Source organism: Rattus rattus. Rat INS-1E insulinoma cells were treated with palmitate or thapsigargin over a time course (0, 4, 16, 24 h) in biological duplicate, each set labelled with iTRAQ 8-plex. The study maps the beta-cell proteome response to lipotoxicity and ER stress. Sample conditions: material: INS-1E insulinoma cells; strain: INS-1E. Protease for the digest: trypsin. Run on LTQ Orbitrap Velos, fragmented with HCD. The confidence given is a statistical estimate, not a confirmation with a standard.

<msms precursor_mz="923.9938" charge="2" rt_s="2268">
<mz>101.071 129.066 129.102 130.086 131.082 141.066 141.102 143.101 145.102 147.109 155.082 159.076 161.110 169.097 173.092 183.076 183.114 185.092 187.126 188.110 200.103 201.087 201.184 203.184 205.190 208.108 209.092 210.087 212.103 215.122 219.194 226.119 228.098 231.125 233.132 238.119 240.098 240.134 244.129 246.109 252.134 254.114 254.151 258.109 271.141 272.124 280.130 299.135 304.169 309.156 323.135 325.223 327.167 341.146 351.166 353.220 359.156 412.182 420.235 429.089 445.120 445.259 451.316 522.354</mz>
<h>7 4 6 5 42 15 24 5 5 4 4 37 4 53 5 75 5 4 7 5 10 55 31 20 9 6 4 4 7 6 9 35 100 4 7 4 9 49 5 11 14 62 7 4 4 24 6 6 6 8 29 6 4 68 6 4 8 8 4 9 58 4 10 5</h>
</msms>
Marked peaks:
m/z 451.316: y1+ +K[+304.2054]
m/z 522.354: y2+ +A
m/z 201.087: b2+ +[+42.0106]-AS
m/z 272.124: b3+ +A
m/z 359.156: b4+ +S
m/z 183.076: b2-H2O+
m/z 254.114: b3-H2O+
m/z 341.146: b4-H2O+
m/z 412.182: b5-H2O+
m/z 173.092: a2+
m/z 244.129: a3+
m/z 228.098: internal SAS-H2O
m/z 240.134: internal PAA
m/z 246.109: internal SAS
m/z 353.220: internal PAAL
m/z 101.071: imm Q
Best candidate: [+42.0106]-ASASAQPAALSAEQAK[+304.2054]
How sure: good
Elemental formula: C71[13C]7H131N22[15N]O28 | Precursor error: -0.5 ppm | Explained intensity: 47% | Bonds covered: 5 of 15 | Precursor neutral mass: 1845.973 Da | Order not fixed by the main ion series: A1-S2, A5-Q14